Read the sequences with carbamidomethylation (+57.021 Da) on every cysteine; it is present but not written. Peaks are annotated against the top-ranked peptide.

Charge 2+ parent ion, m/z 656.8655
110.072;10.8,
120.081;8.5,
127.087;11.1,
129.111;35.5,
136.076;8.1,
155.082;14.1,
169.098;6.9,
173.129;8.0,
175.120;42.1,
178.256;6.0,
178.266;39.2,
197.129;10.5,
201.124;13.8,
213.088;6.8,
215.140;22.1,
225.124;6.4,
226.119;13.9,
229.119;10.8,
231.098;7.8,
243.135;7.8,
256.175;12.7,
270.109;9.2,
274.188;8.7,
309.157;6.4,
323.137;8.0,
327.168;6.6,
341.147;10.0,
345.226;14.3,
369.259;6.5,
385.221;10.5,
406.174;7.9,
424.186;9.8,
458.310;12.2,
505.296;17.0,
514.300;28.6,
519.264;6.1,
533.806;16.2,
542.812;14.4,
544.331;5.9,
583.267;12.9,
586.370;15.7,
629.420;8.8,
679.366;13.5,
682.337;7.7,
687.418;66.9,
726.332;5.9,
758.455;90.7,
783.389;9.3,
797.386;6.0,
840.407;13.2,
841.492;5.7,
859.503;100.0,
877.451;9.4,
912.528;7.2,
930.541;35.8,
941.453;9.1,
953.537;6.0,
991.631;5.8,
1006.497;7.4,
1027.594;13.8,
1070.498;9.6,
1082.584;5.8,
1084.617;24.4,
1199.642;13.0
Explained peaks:
127.087,int GP-CO
155.082,int GP
169.098,int PA
175.120,y1
201.124,a2
226.119,int GPA
229.119,b2
270.109,int DGP
274.188,y2
327.168,int GPAT
341.147,int DGPA
345.226,y3
458.310,y4
505.296,y10-H2O++
514.300,y10++
533.806,y11-H2O++
542.812,y11++
586.370,y5
687.418,y6
758.455,y7
841.492,y8-H2O
859.503,y8
912.528,y9-H2O
930.541,y9
1027.594,y10
1084.617,y11
1199.642,y12
Top hit: LDGPATATQLAVR [firm, 99%]
Formula: C56H97N17O19
Calculated monoisotopic mass: 1311.7147 Da
Error: +1.4 ppm
Bonds covered: 12 of 12
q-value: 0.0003
Protein: Transcriptional regulator protein, ArsR family (RHE_CH02678, Q2K6T7)
Location: 45-57

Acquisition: Derived from Rhizobium etli CFN 42. Sample conditions: strain: CFN42; material: bacteroids from root nodules; setting: symbiosis with Phaseolus vulgaris; time: 18 days post-inoculation. Protease used: trypsin. Acquisition details: instrument LTQ, fragmentation HCD.